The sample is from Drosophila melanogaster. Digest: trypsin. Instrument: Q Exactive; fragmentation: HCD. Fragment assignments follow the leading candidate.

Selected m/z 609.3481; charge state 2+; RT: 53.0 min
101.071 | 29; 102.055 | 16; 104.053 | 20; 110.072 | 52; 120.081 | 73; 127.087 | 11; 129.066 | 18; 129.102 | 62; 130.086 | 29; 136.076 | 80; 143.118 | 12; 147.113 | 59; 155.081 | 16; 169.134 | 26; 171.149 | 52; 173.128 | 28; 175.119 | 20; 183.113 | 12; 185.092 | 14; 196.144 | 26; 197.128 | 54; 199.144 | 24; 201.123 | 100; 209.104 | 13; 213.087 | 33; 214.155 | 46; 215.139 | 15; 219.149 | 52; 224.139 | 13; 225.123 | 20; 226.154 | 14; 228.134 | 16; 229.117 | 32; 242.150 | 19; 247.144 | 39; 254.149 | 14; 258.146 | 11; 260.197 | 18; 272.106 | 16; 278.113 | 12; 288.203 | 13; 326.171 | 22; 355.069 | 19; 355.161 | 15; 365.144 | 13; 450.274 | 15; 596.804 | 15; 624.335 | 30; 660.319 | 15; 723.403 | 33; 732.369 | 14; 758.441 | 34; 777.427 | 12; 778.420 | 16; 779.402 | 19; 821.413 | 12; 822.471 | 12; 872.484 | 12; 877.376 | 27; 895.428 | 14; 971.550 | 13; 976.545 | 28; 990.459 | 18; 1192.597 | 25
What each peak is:
a(1)	101.071
y(1)-H2O	129.102
y(1)-NH3	130.086
Y immonium	136.076
y(1)	147.113
a(2)	214.155
b(2)-H2O	224.139
b(2)-NH3	225.123
b(2)	242.150
int GPV	254.149
y(2)	260.197
int SNY	365.144
y(5)	624.335
y(6)	723.403
b(8)-H2O	777.427
y(7)	822.471
y(9)	976.545
First choice: QLGPVVSNYIK (confident)
Chemical formula: C56H92N14O16 | Explained intensity: 31% | Cleavages seen: 6 of 10 | Precursor neutral mass: 1216.682 Da | Order not shown by the fragments: Q1-L2, G3-P4, S7-Y9